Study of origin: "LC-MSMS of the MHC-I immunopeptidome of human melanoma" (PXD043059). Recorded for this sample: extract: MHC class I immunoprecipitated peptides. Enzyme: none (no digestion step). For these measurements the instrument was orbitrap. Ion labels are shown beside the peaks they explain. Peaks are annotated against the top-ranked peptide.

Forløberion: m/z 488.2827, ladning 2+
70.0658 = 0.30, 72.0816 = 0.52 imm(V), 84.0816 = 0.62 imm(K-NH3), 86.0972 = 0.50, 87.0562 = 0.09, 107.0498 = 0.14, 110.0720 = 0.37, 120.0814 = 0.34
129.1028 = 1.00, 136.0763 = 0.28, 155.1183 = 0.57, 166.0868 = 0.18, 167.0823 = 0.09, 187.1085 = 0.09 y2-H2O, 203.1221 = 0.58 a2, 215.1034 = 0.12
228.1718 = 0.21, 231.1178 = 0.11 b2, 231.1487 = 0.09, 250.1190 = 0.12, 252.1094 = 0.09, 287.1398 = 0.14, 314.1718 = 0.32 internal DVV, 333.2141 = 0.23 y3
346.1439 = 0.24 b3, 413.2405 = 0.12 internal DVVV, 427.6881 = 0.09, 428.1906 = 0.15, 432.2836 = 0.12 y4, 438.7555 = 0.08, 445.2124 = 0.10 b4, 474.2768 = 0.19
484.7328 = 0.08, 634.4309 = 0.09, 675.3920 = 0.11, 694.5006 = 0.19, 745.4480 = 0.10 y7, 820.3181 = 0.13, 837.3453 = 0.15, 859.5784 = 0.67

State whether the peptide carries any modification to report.
Modifications to report: none.

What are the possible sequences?
VMDVVVKSV (99%)

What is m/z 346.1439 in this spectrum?
The peak at m/z 346.1439 comes from b3, that is, the first 3 residues (VMD), charge 1+.

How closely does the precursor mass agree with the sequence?
The error is +3.9 ppm relative to the theoretical m/z of 488.2808.

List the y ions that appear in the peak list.
y3, y4 and y7.

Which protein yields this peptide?
General transcription factor II-I repeat domain-containing protein 2A (GTF2IRD2, Q86UP8), residues 670 to 678; the same sequence is also encoded elsewhere (other genes: 1).